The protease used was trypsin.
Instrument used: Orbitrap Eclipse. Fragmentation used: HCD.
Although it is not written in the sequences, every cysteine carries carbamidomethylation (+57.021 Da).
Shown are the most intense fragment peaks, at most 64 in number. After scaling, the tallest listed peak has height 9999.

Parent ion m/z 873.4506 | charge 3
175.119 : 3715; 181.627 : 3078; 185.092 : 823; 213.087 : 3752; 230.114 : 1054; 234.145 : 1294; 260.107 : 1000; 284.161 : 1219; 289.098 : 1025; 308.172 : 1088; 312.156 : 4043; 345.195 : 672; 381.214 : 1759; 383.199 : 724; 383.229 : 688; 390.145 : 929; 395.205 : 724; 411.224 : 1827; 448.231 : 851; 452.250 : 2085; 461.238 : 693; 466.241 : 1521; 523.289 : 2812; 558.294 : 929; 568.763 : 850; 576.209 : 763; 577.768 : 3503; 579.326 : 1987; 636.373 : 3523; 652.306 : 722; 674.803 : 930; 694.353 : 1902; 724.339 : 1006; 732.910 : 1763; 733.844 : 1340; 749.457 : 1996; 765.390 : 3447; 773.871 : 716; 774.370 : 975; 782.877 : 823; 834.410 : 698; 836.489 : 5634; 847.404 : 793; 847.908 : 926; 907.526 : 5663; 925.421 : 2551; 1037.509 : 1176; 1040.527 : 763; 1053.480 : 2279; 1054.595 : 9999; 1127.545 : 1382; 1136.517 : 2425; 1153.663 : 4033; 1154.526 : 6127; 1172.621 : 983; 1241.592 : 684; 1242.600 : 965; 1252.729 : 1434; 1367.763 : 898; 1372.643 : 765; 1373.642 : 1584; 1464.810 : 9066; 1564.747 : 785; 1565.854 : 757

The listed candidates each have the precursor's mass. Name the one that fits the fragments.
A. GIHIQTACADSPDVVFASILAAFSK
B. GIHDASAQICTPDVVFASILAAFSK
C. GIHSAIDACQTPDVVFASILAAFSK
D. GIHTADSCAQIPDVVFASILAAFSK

GIHSAIDACQTPDVVFASILAAFSK, choice C. b and y ions matched: 19 for A, 22 for B, 28 for C and 19 for D.

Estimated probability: 99%
Labelled peaks:
m/z 234.145: y2 +SK
m/z 381.214: y3 +F
m/z 452.250: y4 +A
m/z 523.289: y5 +A
m/z 636.373: y6 +L
m/z 749.457: y7 +I
m/z 836.489: y8 +S
m/z 907.526: y9 +A
m/z 1054.595: y10 +F
m/z 1153.663: y11 +V
m/z 1252.729: y12 +V
m/z 1367.763: y13 +D
m/z 1464.810: y14 +P
m/z 732.910: y14 2+
m/z 1565.854: y15 +T
m/z 308.172: b3 +GIH
m/z 395.205: b4 +S
m/z 466.241: b5 +A
m/z 579.326: b6 +I
m/z 694.353: b7 +D
m/z 765.390: b8 +A
m/z 383.199: b8 2+
m/z 925.421: b9 +C
m/z 1053.480: b10 +Q
m/z 1154.526: b11 +T
m/z 577.768: b11 2+
m/z 1564.747: b15
m/z 782.877: b15 2+
m/z 448.231: b5-H2O
m/z 1136.517: b11-H2O
m/z 568.763: b11-H2O 2+
m/z 674.803: b13-H2O 2+
m/z 724.339: b14-H2O 2+
m/z 773.871: b15-H2O 2+
m/z 774.370: b15-NH3 2+
m/z 847.404: b16-H2O 2+
m/z 185.092: int PD-CO
m/z 213.087: int PD
m/z 230.114: int QT
m/z 289.098: int CQ
m/z 312.156: int PDV
m/z 390.145: int CQT
m/z 411.224: int PDVV
m/z 461.238: int DVVF
m/z 558.294: int PDVVF
m/z 847.908: b16-H2O 2+ isotope